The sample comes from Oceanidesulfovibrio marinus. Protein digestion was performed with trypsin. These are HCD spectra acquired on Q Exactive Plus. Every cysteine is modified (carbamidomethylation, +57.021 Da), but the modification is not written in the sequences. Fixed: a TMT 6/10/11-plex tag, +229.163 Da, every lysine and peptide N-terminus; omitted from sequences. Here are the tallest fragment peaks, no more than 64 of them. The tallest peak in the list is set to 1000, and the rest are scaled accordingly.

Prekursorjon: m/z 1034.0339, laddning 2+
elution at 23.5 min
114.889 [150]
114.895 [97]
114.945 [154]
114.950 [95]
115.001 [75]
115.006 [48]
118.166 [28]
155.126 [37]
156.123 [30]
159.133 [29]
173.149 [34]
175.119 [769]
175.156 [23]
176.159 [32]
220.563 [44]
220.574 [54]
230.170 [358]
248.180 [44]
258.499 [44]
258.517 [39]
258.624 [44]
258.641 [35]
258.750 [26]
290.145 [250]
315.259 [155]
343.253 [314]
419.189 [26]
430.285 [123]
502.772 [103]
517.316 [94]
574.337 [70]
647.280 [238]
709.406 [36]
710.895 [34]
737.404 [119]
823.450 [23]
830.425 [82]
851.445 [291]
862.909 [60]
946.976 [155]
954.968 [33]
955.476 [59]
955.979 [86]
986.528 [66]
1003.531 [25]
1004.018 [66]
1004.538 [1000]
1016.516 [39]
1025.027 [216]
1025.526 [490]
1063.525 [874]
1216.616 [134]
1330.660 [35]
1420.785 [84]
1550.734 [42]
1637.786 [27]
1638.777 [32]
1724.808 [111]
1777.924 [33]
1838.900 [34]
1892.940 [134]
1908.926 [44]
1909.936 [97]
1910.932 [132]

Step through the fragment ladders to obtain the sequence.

From precursor m/z 1034.0339 and charge 2+, the neutral mass comes to 2066.053 Da.

y series (read from the C-terminus; start 19.018, water plus a proton):
y1 175.119: +156.101 = R
y2 290.145: +115.026 = D
y3 419.189: +129.044 = E
y5 647.280: +228.091 = possibly M + P, or N + N (order not shown)
y6 1004.538: +357.258 = K(+229.16)
y8 1216.616: +212.078 = possibly D + P (order not shown)
y9 1330.660: +114.044 = N
y11 1550.734: +220.074 = possibly G + Y (order not shown)
y12 1637.786: +87.052 = S
y13 1724.808: +87.022 = S
Step from the final y ion to the whole peptide (MH+): 342.25 = L/I with the terminal +229.16

b ladder, read from the N-terminal end, beginning with a proton (1.007):
b1 343.253: +342.246 = L/I with the terminal +229.16
b2 430.285: +87.032 = S
b3 517.316: +87.031 = S
b4 574.337: +57.021 = G
b5 737.404: +163.067 = Y
b6 851.445: +114.041 = N
b8 1063.525: +212.080 = possibly D + P (order not shown)
b9 1420.785: +357.260 = K(+229.16)
b? 1777.924: +357.139 = a stretch that the mass alone does not identify
b? 1892.940: +115.016 = D
From the last b ion up to MH+ less water: 156.11 = R

Result: LSSGYN{212.080}K{228.091}EDR, incomplete where a mass is shown. I and L are not distinguished.

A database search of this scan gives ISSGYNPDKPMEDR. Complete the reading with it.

Gap 212.080 -> PD (212.080)
Gap 228.091 -> PM (228.093)
The peptide's calculated mass is 2066.051 Da.

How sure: confident, 99%
Marked peaks:
175.119,y_1
230.170,cleaved tag
290.145,y_2
315.259,a_1
343.253,b_1
419.189,y_3
430.285,b_2
517.316,b_3
574.337,b_4
647.280,y_5
709.406,a_5
710.895,b_9^2+
737.404,b_5
823.450,a_6
851.445,b_6
862.909,y_13^2+
946.976,b_13^2+
986.528,y_6-18
1004.538,y_6
1025.027,p-18^2+
1025.526,p-17^2+
1063.525,b_8
1216.616,y_8
1330.660,y_9
1420.785,b_9
1550.734,y_11
1637.786,y_12
1638.777,y_12 13C
1724.808,y_13
1777.924,b_12
1892.940,b_13